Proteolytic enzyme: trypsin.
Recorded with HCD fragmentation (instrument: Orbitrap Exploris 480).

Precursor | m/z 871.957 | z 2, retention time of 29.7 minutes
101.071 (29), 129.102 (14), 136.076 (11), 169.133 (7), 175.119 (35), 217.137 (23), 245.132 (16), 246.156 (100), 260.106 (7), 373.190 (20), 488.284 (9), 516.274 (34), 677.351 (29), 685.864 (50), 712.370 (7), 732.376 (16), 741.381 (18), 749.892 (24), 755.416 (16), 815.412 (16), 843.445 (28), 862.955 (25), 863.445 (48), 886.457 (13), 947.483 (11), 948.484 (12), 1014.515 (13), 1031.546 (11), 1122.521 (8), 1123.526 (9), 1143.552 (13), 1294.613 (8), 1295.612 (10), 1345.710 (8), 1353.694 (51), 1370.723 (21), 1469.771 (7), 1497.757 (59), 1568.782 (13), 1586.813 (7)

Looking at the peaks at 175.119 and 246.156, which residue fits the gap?
The step is 71.037; alanine (A) has residue mass 71.037 and matches it.

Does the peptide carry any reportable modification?
Modifications to report: none.

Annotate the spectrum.
  175.119 y1 +R
  246.156 y2 +A
  488.284 y4 +IE
  1031.546 y9
  516.274 y9^2
  1370.723 y12 +PLE
  685.864 y12^2
  749.892 y13^2 +Q
  815.412 y14^2 +M
  245.132 b2 +IM
  373.190 b3 +Q
  712.370 b6 +PLE
  1497.757 b13
  1568.782 b14 +A
  755.416 y7-NH3
  886.457 y8-NH3
  1014.515 y9-NH3
  1143.552 y10-NH3
  1353.694 y12-NH3
  677.351 y12-NH3^2
  741.381 y13-NH3^2
  217.137 a2
  862.955 prec-H2O^2
  863.445 prec-NH3^2
  260.106 internal-MQ
  101.071 Q immonium

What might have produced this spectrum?
1. IMQPLEQMGARIEAR (almost certain, 99%)

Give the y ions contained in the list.
y1, y2, y4, y9, y12, y13 and y14.

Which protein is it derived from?
3-phosphoshikimate 1-carboxyvinyltransferase (aroA, B2UN97), residues 132 to 146.

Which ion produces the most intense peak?
m/z 246.156 is assigned as y2, that is, the last 2 residues (AR), charge 1+.